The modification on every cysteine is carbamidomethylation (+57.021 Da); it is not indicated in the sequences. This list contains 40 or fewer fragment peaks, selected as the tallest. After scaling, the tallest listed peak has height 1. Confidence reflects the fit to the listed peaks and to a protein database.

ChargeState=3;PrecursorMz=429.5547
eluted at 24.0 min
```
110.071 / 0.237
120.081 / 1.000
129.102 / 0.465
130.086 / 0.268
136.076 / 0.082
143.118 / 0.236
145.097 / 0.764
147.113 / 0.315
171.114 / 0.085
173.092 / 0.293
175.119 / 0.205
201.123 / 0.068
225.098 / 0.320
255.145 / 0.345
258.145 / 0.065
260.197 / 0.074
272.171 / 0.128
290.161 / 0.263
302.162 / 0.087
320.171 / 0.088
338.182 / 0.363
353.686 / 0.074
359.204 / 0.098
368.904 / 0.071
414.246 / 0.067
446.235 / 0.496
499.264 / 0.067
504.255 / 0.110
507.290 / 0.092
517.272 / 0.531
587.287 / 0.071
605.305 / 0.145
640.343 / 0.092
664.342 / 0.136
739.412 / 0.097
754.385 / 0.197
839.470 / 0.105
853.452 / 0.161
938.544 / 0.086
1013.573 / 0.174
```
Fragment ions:
y1+ +R 175.119
y2+ +P 272.171
y3+ +S 359.204
y4+ +S 446.235
y5+ +A 517.272
y6+ +F 664.342
b2+ +HS 225.098
b3+ +L 338.182
y2-NH3+ 255.145
y5-H2O+ 499.264
b3-H2O+ 320.171
b5-H2O+ 504.255
b6-H2O+ 605.305
internal-SL 201.123
H immonium 110.071
F immonium 120.081
Top candidate: HSLPSTFASSPR, 99%
PTMs: none | Calculated mass: 1285.6415 Da | Mass error: +0.6 ppm | Explained intensity: 50% | Cleavages seen: 8 of 11 | Observed mass: 1285.642 Da | Order not fixed by the main ion series: H1-S2, P4-T6

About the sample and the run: The sample: run type: standard. Which fragmentation method? HCD. The sample consists of synthetic peptides.